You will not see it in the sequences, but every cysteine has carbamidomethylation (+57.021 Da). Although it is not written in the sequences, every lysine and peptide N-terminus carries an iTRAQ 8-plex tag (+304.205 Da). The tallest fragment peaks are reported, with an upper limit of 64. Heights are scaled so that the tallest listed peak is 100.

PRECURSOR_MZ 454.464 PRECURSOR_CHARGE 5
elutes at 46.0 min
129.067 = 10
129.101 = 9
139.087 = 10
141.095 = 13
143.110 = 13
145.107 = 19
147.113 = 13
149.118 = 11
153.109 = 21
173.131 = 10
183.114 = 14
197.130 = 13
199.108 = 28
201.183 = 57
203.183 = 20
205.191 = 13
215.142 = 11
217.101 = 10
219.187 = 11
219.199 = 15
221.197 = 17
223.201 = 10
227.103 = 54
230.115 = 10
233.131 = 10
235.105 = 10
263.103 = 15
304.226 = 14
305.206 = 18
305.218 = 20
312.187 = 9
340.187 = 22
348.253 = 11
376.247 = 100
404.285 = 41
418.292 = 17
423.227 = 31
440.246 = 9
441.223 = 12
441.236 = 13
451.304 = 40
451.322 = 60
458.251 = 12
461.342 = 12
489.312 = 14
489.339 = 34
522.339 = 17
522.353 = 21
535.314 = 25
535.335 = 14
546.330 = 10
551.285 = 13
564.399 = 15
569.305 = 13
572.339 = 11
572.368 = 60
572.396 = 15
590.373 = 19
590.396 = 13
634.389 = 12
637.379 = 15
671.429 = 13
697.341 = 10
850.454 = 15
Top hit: ALTVPELTQQVFDAK
Conf.: 90%
Elemental formula: C89[13C]14H170N24[15N]2O30 | Calculated mass: 2267.2987 Da | Explained intensity: 29% | Bonds covered: 6 of 14 | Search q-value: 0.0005 | Protein: Tubulin beta chain (TUBB, A0ABI8A0Q5) | Residues: 378-392 | Species: Felis catus
Marked peaks: 376.247 is b1, 572.368 is b3-H2O, 451.322 is y1, 489.339 is b2, 340.187 is internal PEL, 522.353 is y2, 590.373 is b3, 637.379 is y3, 671.429 is b4-H2O, 461.342 is a2, 348.253 is a1

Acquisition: Organism of origin: Felis catus. Digestion protease: trypsin. The experiment used TripleTOF 5600 as its mass spectrometer.